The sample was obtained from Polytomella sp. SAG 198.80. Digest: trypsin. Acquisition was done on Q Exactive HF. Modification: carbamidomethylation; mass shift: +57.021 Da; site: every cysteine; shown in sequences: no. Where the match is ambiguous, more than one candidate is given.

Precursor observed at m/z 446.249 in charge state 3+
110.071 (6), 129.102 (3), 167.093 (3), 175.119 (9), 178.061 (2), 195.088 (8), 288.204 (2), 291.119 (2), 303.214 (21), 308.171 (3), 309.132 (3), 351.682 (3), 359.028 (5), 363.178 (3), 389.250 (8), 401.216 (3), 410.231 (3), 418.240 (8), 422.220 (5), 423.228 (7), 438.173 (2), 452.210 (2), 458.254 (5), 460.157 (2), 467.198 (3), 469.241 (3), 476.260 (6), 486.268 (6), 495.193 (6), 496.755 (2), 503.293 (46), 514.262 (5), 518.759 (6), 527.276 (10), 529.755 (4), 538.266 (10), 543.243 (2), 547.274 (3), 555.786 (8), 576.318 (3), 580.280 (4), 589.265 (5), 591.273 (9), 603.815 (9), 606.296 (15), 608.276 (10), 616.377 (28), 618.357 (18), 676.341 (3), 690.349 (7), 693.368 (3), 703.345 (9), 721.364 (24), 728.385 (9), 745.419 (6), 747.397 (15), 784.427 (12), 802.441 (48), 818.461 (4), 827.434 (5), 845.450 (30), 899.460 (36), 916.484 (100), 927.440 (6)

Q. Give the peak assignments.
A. imm(H) at 110.071, internal GH-CO at 167.093, y1 at 175.119, internal GH at 195.088, y2 at 288.204, internal LGH at 308.171, internal GHN at 309.132, y3 at 389.250, internal HNGE at 438.173, y4-NH3 at 486.268, y4 at 503.293, y9-NH3 2+ at 518.759, y9 2+ at 527.276, y10-NH3 2+ at 547.274, y10 2+ at 555.786, y11-NH3 2+ at 603.815, y5 at 616.377, a7 at 693.368, b7-H2O at 703.345, b7 at 721.364, y6 at 745.419, y7-H2O at 784.427, y7 at 802.441, y8-NH3 at 899.460, y8 at 916.484

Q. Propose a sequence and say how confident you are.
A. LLGHNGEINTLR [0.99]

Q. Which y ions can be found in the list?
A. y1, y2, y3, y4, y5, y6, y7, y8, y9 and y10.